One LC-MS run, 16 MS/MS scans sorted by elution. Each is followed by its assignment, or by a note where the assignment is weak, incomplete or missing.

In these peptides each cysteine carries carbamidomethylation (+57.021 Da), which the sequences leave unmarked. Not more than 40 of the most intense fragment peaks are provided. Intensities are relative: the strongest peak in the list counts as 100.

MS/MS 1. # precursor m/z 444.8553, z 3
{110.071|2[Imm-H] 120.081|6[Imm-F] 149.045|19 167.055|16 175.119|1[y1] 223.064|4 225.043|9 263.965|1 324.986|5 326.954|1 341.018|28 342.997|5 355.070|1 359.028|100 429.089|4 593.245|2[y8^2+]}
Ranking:
#1 FCCEHRHMR, very likely, 90%

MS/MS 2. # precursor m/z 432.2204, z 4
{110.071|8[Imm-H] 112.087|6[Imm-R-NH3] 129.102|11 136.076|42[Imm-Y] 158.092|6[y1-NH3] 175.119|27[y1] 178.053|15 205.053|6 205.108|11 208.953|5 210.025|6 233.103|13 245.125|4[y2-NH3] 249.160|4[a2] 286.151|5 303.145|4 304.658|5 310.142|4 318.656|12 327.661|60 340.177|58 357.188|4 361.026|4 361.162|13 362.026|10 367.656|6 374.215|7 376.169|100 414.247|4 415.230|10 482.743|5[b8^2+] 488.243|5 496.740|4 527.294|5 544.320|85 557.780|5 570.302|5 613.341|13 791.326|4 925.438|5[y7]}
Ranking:
#1 YIKTSAHYEENKSR, toss-up, 60%

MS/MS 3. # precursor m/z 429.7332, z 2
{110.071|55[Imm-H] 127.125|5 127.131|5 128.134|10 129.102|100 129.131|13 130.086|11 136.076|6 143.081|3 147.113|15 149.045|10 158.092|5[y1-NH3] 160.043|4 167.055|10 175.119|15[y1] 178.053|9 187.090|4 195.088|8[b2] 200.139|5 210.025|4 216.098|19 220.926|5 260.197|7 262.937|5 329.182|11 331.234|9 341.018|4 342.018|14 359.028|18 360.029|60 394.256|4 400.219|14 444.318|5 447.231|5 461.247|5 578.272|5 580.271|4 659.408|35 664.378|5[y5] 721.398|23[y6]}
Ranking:
#1 HGQFTLR, toss-up, 40%
#2 HGAALYAR, long shot, 20%
Another sequence also explains some of the peaks.

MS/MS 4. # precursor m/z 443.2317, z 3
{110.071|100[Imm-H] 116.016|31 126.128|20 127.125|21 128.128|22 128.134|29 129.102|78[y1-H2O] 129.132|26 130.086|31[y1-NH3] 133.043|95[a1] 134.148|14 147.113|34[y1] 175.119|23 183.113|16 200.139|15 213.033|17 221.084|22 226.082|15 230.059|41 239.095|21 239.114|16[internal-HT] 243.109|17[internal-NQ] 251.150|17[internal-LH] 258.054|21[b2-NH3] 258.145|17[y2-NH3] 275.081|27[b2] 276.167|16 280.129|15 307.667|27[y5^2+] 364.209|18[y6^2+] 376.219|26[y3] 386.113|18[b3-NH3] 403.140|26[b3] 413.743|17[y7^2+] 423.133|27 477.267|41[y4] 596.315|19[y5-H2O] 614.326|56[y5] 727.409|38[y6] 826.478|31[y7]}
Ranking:
#1 CNQVVLHTTQK, near certain, 99%

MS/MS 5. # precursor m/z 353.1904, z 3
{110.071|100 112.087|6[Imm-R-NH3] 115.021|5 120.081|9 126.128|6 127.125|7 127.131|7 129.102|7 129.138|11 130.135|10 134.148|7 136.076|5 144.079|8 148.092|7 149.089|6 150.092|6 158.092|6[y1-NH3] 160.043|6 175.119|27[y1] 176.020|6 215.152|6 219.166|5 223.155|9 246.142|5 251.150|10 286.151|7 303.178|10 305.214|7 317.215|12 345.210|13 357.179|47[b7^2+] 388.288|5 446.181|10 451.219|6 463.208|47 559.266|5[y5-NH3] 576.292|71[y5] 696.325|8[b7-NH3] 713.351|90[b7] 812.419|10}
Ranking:
#1 KPGAQCALGR, likely, 80%

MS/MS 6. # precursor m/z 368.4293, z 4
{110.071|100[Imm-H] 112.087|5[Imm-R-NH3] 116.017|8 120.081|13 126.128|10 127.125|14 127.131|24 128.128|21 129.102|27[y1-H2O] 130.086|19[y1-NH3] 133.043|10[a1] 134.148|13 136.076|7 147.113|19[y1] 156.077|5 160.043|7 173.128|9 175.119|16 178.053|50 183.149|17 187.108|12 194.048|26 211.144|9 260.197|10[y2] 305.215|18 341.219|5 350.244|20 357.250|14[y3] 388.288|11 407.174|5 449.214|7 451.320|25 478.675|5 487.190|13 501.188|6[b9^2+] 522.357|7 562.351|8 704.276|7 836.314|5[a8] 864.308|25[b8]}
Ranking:
#1 CCRDGGTGHIPLK, very likely, 90%

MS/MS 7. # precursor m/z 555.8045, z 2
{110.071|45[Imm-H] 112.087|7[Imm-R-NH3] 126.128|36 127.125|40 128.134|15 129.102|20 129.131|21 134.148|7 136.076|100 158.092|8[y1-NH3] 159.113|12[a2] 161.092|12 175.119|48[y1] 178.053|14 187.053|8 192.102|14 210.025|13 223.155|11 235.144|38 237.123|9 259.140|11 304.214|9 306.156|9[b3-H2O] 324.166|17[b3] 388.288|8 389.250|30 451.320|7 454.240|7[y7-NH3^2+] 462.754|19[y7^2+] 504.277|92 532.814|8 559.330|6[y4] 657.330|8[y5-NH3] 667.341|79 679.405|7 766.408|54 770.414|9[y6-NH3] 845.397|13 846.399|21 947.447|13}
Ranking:
#1 SVHIDDLRR, near certain, 99%

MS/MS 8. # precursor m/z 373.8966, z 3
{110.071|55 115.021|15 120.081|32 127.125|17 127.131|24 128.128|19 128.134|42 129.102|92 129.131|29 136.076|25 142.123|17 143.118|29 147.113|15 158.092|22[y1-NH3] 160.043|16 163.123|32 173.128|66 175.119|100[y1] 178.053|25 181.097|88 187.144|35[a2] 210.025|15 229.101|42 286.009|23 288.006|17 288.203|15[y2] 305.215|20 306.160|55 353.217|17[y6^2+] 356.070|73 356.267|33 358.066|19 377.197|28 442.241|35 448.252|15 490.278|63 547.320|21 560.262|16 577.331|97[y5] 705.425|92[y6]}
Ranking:
#1 LTSIKSTTLR, very likely, 90%

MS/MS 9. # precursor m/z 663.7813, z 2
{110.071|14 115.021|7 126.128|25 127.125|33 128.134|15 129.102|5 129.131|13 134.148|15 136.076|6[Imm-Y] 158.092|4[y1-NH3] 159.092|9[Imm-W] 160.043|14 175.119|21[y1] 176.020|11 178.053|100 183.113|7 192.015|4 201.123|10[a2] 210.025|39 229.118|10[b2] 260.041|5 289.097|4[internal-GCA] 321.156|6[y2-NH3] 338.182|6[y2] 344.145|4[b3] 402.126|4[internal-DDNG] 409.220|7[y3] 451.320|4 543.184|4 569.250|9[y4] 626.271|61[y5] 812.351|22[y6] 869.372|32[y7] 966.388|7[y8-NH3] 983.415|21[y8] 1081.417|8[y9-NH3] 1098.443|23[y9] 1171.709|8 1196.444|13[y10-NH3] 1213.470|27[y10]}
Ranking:
#1 IDDNGWGCAYR, near certain, 99%

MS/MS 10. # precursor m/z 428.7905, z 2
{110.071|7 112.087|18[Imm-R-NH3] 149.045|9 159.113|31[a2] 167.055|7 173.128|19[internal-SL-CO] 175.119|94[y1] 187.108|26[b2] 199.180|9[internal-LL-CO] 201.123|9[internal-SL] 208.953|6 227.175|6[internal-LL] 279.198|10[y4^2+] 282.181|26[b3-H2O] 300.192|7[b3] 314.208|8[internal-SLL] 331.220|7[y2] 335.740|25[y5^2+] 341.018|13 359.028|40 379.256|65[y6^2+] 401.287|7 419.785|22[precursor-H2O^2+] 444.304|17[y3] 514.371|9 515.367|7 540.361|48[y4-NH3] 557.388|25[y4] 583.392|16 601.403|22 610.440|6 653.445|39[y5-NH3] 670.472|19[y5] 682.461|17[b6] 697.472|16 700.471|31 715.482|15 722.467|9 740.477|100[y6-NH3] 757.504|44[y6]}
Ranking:
#1 VSLLIRR, near certain, 98%

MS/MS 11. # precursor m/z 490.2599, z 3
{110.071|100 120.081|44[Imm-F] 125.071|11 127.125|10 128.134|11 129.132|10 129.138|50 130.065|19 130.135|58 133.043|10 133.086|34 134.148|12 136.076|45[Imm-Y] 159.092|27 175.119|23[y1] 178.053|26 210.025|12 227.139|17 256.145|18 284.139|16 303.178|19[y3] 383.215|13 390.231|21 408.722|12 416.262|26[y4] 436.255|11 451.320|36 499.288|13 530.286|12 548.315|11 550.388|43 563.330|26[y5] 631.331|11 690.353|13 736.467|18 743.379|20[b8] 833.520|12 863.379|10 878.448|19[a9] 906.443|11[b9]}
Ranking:
#1 TNRGTVGGYFLAGR, very likely, 90%

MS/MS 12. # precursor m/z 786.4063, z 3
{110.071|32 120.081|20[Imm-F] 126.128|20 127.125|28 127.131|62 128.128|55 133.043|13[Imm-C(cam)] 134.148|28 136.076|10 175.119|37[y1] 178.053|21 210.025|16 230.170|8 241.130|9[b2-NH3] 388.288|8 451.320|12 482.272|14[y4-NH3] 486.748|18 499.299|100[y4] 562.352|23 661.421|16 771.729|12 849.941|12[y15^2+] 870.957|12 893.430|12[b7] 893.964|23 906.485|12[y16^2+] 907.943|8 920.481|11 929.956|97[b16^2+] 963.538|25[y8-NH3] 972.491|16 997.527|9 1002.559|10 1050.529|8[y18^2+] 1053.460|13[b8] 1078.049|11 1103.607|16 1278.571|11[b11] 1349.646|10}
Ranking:
#1 TRQCLSFCPAGVPIRDPNIR, very likely, 90%

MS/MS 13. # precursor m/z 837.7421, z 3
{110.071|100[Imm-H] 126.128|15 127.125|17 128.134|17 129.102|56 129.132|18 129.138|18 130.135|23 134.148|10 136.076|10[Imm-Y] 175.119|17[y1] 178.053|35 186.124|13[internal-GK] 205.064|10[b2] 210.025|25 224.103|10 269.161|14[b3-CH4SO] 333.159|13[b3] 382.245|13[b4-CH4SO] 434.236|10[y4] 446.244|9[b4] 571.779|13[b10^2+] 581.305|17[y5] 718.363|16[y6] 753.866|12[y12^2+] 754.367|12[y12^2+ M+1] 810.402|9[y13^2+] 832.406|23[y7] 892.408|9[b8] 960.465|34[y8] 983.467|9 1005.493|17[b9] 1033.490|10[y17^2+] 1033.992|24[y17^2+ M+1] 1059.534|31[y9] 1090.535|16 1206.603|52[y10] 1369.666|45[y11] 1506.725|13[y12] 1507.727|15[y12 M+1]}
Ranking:
#1 M(ox)GKITSEELHYFVQNHFTSAR, near certain, 99%

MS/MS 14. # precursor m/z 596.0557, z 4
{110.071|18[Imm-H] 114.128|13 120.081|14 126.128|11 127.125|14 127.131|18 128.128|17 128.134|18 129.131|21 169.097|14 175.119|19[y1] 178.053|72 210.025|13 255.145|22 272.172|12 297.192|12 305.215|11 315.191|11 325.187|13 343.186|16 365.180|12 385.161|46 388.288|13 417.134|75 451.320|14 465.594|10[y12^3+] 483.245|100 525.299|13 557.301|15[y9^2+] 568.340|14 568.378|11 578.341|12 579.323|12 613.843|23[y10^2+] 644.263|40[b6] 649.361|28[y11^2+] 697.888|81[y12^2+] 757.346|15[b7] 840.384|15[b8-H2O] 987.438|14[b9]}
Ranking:
#1 AGDREDITEPAICALRHLTSR, very likely, 90%

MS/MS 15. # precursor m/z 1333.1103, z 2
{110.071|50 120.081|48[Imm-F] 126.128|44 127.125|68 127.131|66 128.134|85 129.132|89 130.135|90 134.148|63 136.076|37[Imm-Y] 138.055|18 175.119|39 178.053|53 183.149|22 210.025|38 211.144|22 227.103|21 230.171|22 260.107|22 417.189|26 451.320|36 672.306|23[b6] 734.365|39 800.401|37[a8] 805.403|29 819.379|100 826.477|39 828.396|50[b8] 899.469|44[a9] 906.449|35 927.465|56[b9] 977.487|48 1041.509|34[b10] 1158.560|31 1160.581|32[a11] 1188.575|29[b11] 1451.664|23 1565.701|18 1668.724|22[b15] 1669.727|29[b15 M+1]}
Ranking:
#1 RDSGQQGVVNFSYDDFIQCVMTV, very likely, 90%

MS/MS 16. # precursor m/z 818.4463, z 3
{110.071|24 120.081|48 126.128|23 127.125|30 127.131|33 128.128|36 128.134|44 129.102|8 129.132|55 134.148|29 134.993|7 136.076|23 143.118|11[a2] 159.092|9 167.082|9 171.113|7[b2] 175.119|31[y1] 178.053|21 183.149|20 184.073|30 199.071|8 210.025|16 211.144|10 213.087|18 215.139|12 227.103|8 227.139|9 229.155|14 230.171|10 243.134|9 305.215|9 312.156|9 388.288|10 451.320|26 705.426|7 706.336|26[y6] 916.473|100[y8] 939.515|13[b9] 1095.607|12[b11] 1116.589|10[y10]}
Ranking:
#1 IGPLQSTLEVGLESLPLSVSEER, very likely, 90%

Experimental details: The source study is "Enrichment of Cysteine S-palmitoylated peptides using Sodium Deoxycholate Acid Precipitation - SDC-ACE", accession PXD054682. The study's record names Acyrthosiphon pisum and Mus musculus. Sample conditions: material: tissue membrane protein fraction (pooled TMT mix of six tissues); tmt channels: kidney, heart, brain, liver, brown adipose tissue, white adipose tissue (2 replicates each), tissue mixture; extract: SDC-ACE enriched de-palmitoylated peptides; method: TMTpro labelling, high pH RP fractionation, Orbitrap Exploris 480, HCD; fraction: high pH fraction 03. Digest: trypsin. Fragmentation method: HCD.